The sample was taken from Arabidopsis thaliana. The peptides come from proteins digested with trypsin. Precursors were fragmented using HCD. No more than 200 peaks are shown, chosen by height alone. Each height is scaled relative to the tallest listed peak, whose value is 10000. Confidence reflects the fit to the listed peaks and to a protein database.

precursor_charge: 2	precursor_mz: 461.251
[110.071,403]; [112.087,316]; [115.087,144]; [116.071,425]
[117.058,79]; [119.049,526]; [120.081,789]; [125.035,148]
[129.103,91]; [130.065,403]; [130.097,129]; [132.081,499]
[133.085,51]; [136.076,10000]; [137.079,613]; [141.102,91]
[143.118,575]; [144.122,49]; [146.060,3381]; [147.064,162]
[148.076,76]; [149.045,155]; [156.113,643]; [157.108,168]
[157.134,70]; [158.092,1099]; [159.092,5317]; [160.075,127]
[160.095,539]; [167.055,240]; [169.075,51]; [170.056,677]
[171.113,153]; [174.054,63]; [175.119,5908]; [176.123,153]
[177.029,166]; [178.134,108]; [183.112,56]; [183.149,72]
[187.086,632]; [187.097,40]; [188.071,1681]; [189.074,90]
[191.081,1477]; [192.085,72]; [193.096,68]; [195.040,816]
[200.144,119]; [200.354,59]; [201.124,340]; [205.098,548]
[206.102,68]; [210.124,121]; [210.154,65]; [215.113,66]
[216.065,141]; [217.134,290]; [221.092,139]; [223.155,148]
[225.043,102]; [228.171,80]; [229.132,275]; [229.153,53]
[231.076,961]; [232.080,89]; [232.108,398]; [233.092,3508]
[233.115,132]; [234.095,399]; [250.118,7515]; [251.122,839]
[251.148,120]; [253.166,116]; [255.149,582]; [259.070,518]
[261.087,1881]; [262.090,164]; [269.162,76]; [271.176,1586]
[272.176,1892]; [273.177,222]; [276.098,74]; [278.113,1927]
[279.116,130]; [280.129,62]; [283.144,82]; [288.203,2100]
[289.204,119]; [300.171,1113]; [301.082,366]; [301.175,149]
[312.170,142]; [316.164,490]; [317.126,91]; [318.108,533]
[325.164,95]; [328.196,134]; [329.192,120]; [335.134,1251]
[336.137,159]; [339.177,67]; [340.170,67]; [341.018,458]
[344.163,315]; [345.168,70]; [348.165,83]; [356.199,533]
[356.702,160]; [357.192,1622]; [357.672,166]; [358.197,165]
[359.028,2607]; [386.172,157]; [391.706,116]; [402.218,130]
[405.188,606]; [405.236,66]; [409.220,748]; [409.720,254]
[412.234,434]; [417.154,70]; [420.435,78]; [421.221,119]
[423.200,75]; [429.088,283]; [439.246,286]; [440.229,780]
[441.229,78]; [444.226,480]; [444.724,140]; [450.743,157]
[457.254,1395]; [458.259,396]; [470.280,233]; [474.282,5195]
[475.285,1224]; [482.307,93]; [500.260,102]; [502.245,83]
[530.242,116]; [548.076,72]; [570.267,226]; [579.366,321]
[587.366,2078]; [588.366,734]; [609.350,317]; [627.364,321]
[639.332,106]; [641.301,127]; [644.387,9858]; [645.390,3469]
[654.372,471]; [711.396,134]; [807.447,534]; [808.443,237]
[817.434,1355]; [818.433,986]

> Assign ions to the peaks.
136.076 = imm. Y | 644.387 = y5 | 250.118 = a2 | 175.119 = y1 | 159.092 = imm. W | 474.282 = y3 | 645.390 = y5 isotope | 288.203 = y2 | 587.366 = y4 | 278.113 = b2 | 272.176 = IW-CO internal | 261.087 = b2-NH3 | 357.192 = GIW internal | 271.176 = y2-NH3 | 457.254 = y3-NH3 | 335.134 = b3 | 475.285 = y3 isotope | 300.171 = IW internal | 158.092 = y1-NH3 | 251.122 = a2 isotope | 588.366 = y4 isotope | 137.079 = imm. Y isotope | 143.118 = GI-CO internal | 160.095 = imm. W isotope | 807.447 = y6 | 318.108 = b3-NH3 | 458.259 = y3-NH3 isotope | 627.364 = y5-NH3 | 112.087 = imm. R-NH3 | 808.443 = y6 isotope | 273.177 = IW-CO internal isotope | 157.108 = y1-H2O | 358.197 = GIW internal isotope | 262.090 = b2-NH3 isotope | 336.137 = b3 isotope | 171.113 = GI internal | 176.123 = y1 isotope | 301.175 = IW internal isotope | 221.092 = YG internal | 279.116 = b2 isotope | 289.204 = y2 isotope | 317.126 = b3-H2O | 193.096 = YG-CO internal | 144.122 = GI-CO internal isotope

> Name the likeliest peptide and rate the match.
1. NYGIWLR (confident, 99%)

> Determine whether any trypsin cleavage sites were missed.
None present.

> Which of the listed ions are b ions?
b2 and b3.

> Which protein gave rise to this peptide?
Large ribosomal subunit protein eL20x (RPL18AC, Q9LUD4), residues 76 to 82 (other genes whose proteins hold it: 2).